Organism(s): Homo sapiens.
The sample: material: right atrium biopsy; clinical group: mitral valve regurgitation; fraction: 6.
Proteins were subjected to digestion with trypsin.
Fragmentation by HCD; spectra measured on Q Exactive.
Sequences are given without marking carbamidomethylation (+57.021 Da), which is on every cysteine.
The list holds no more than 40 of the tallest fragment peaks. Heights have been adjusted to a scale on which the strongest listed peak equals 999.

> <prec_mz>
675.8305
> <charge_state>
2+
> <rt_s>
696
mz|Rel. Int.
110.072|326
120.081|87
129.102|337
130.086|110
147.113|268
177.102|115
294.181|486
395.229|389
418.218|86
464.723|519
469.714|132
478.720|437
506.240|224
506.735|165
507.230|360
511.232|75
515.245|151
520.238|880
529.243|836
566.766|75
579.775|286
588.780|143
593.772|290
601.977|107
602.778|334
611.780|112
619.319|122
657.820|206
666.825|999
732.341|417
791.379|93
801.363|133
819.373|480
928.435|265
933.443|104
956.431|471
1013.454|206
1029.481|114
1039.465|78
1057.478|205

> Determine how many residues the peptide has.
Residues: 13.

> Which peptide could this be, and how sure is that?
GFGRGGAESHTFK (near certain)

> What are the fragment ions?
immonium H	110.072
immonium F	120.081
y1-18	129.102
y1-17	130.086
y1	147.113
a2	177.102
y2	294.181
y3	395.229
b4	418.218
b10-18^2	469.714
b10^2	478.720
b11-18^2	520.238
b11^2	529.243
b12-18^2	593.772
b12^2	602.778
y5	619.319
precursor-18^2	666.825
b8	732.341
a9	791.379
b9-18	801.363
b9	819.373
a10	928.435
y9	933.443
b10	956.431
a11	1029.481
b11-18	1039.465
b11	1057.478